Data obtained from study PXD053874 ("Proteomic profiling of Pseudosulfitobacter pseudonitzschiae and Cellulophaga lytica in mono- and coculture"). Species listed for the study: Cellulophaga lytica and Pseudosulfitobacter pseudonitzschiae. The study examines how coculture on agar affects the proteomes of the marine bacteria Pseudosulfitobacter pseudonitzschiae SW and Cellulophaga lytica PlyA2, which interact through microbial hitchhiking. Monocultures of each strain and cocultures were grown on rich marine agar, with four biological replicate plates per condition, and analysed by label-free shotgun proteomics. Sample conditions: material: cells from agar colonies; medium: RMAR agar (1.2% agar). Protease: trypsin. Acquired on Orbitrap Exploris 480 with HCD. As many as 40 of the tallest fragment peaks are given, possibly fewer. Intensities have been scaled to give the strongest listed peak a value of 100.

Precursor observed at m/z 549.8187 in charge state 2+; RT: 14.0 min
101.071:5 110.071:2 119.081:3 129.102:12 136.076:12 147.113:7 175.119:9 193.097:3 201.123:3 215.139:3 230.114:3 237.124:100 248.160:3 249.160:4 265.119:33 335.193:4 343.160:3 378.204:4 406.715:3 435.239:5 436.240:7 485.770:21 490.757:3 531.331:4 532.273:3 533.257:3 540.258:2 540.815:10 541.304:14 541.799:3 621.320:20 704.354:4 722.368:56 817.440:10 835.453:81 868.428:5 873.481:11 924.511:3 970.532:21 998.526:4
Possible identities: {"KPGGLDLKDR": "70%"}
Observed mass: 1097.623 Da
Fragment matches: 175.12 is y1; 485.77 is y9++; 531.33 is y4; 540.82 is p-H2O++; 541.30 is p-NH3++; 873.48 is y8; 924.51 is b9; 970.53 is y9